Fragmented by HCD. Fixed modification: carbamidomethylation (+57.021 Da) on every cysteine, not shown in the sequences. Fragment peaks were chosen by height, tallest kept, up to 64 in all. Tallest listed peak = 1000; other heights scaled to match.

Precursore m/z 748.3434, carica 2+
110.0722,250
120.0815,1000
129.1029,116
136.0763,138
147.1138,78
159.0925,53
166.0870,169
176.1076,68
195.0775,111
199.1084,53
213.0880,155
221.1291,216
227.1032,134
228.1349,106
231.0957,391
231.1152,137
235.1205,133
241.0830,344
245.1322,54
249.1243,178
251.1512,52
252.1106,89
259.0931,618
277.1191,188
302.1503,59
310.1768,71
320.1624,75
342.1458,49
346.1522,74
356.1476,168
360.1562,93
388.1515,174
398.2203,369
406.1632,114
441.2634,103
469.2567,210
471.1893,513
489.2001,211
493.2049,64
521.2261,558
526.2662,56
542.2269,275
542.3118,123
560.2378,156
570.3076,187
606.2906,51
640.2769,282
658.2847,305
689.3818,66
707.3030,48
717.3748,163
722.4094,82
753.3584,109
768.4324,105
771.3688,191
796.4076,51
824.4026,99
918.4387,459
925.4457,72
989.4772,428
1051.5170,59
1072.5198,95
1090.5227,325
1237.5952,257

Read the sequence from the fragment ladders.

For the precursor at m/z 748.3434 in charge state 2+, the neutral mass is 1494.672 Da.

From a start of water plus a proton (19.018), the y ions read from the C-terminal end:
y1 166.0870: +147.0692 = F
y ion 521.2261: +355.1391 = a stretch of undetermined residues
y ion 658.2847: +137.0586 = H
y ion 771.3688: +113.0841 = L/I
y ion 918.4387: +147.0699 = F
y ion 989.4772: +71.0385 = A
y ion 1090.5227: +101.0455 = T
y ion 1237.5952: +147.0725 = F
Delta mass, final y ion to intact peptide (MH+): 258.08 = a mass that would fit E + E

b ladder as read from the N-terminus, with a proton (1.007) as the base:
b2 259.0931: +258.0858 = a mass that would fit E + E
b3 406.1632: +147.0701 = F
b ion 1072.5198: +666.3566 = a stretch of undetermined residues
What remains between the final b ion and the whole peptide (MH+, less water)? 405.15 = a stretch of undetermined residues

b 1072.5198 plus y 521.2261 differs from the neutral mass plus two protons by 97.06 = P
b 1072.5198 plus y 166.0870 differs from the neutral mass plus two protons by 258.08 = a mass that would fit E + E

Putting the steps together: (258.0858 Da)FTAFLHP(258.08 Da)F. This is not a full sequence. Each L may be isoleucine.

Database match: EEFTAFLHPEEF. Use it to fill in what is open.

The gap of 258.0858 is EE, calculated 258.085.
The gap of 258.08 is EE, calculated 258.085.
The whole peptide comes to 1494.667 Da, against 1494.672 measured.

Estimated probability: 0.99
What each peak is:
  110.0722 H immonium
  120.0815 F immonium
  166.0870 y1
  199.1084 internal PE-28
  221.1291 internal FT-28
  227.1032 internal PE
  231.0957 a2
  231.1152 internal FT-18
  235.1205 internal HP
  241.0830 b2-18
  249.1243 internal FT
  251.1512 internal LH
  259.0931 b2
  277.1191 y2-18
  302.1503 internal FTA-18
  320.1624 internal FTA
  356.1476 internal PEE
  388.1515 b3-18
  398.2203 internal FLH
  406.1632 b3
  469.2567 internal AFLH
  489.2001 b4-18
  493.2049 internal HPEE
  521.2261 y4
  560.2378 b5-18
  640.2769 y5-18
  658.2847 y5
  707.3030 b6-18
  753.3584 y6-18
  771.3688 y6
  918.4387 y7
  989.4772 y8
  1072.5198 b9
  1090.5227 y9
  1237.5952 y10